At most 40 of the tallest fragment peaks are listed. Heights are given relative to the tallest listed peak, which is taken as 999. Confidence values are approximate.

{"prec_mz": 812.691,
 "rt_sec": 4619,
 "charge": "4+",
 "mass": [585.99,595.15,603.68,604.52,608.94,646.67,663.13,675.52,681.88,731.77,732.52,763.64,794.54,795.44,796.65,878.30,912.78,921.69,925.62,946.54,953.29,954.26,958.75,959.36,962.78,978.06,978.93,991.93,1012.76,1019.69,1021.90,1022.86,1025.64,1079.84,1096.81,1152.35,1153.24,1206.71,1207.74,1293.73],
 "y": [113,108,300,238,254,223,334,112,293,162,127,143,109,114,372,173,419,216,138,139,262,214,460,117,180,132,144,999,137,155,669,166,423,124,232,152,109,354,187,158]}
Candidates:
- LKGNKDVEIVDLPGIYSLSPYTLEEVVTR [confident, 99%]
Modified residues: none | Elemental formula: C147H239N35O47 | Calculated mass: 3246.7388 Da | Explained intensity: 63% | Backbone bonds with an ion: 12 of 28 | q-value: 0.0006 | Precursor neutral mass: 3246.735 Da
Peak annotations: b16 3+ at 585.99; y5 at 603.68; b12 2+ at 663.13; b15 2+ at 796.65; b16 2+ at 878.30; b17-H2O 2+ at 912.78; b17 2+ at 921.69; y8 at 946.54; b26 3+ at 958.75; y17 2+ at 962.78; b18 2+ or y26-H2O 3+ at 978.06; b27 3+ at 991.93; b19-H2O 2+ at 1012.76; b19 2+ at 1021.90; b28 3+ at 1025.64; b10 at 1096.81; y10 at 1206.71; y10 13C at 1207.74; y11 at 1293.73

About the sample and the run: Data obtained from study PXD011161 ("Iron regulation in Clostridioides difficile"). The analysed material came from Clostridioides difficile 050-P50-2011. The sample: material: cells (cytoplasmic proteome); genotype: wild type; treatment: low iron; dose: 0.2 µM iron; time: exponential growth phase; medium: Clostridium difficile minimal medium (CDMM). enzyme=trypsin. Mass spectrometer: LTQ Orbitrap Elite. Fragmentation method: CID. Low-resolution MS/MS; allow 0.5 m/z on fragment masses.